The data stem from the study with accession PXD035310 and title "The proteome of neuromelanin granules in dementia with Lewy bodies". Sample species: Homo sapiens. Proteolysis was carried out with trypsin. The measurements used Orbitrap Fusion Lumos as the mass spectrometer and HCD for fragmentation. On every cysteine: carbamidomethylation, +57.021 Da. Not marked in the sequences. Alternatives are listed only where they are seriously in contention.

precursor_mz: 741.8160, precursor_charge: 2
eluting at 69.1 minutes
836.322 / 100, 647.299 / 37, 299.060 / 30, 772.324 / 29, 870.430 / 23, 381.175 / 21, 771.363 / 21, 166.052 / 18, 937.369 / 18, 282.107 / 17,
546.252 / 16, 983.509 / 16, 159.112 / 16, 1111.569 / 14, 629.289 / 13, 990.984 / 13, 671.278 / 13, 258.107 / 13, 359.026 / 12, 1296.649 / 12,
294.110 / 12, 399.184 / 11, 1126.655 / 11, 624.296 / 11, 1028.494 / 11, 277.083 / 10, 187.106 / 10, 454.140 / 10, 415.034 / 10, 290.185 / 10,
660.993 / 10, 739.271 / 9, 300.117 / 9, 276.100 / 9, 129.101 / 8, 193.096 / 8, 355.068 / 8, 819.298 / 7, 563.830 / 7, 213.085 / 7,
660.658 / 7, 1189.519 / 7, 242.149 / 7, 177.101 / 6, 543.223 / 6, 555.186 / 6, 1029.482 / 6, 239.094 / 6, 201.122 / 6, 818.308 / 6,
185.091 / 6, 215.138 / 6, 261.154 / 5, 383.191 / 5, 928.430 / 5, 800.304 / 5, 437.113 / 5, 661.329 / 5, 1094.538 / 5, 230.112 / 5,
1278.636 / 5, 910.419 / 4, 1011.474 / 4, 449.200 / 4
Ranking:
1. DPSVFTPPSTCQM(+15.99) (99%)
PTMs: oxidation on M13 | Molecular formula: C62H95N15O23S2 | Theoretical neutral mass: 1481.6167 Da | Cleavages seen: 10 of 12 | Stretches of unproven order: D1-P2, P8-S9
Peak identities: 836.322 y7+ | 647.299 b6+ | 772.324 y7-CH4SO+ | 381.175 b4-H2O+ | 166.052 y1+ | 937.369 y8+ | 282.107 b3-H2O+ | 546.252 b5+ | 159.112 internal SV-CO | 629.289 b6-H2O+ | 671.278 internal PPSTCQ | 294.110 y2+ | 399.184 b4+ | 277.083 y2-NH3+ | 187.106 internal SV | 454.140 y3+ | 739.271 y6+ | 300.117 b3+ | 276.100 y2-H2O+ | 819.298 y7-NH3+ | 213.085 b2+ | 1189.519 b11+ | 543.223 internal PPSTC | 555.186 y4+ | 1029.482 b10+ | 818.308 y7-H2O+ | 185.091 a2+ | 383.191 internal TPPS | 928.430 b9+ | 437.113 y3-NH3+ | 230.112 y2-CH4SO+ | 910.419 b9-H2O+ | 1011.474 b10-H2O+